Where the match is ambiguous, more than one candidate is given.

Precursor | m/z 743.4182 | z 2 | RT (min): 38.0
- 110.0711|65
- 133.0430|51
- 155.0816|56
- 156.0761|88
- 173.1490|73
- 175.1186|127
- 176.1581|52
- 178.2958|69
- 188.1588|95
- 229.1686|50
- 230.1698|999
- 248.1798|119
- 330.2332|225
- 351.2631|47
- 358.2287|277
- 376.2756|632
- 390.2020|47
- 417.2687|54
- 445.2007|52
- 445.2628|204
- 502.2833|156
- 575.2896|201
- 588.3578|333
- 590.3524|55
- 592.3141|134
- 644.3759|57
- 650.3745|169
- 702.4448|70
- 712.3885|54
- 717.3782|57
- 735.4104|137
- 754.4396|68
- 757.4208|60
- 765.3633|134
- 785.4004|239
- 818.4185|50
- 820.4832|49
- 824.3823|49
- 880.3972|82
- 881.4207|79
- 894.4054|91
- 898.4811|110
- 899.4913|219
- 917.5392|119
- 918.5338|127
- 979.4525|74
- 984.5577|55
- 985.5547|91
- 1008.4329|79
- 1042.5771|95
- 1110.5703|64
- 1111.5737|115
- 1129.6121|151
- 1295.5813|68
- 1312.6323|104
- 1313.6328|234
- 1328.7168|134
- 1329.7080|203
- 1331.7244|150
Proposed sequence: [+229.1629]-QSGPGELPDK[+229.1629] (confident, 98%)
Monoisotopic mass: 1484.8241 Da
Error: -1.5 ppm
Intensity explained: 44%
Backbone bonds with an ion: 6 of 9
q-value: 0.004
Neutral mass: 1484.822 Da
Residues the ladder does not order: P4-E6, P8-D9
Fragment annotation:
* 230.1698 = whole tag
* 376.2756 = y1
* 588.3578 = y3
* 358.2287 = b1
* 785.4004 = b6
* 330.2332 = a1
* 445.2628 = b2
* 502.2833 = b3
* 1111.5737 = y9-NH3
* 898.4811 = b7
* 1110.5703 = b9
* 984.5577 = y7
* 417.2687 = a2

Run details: Species in the dataset: Homo sapiens and Mus musculus. Conditions of this sample: method: TMT isobaric labelling, high pH reversed-phase fractionation, nanoLC-MS/MS DDA; fraction: fraction 7. Proteolytic enzyme: trypsin. How were the ions fragmented? By HCD.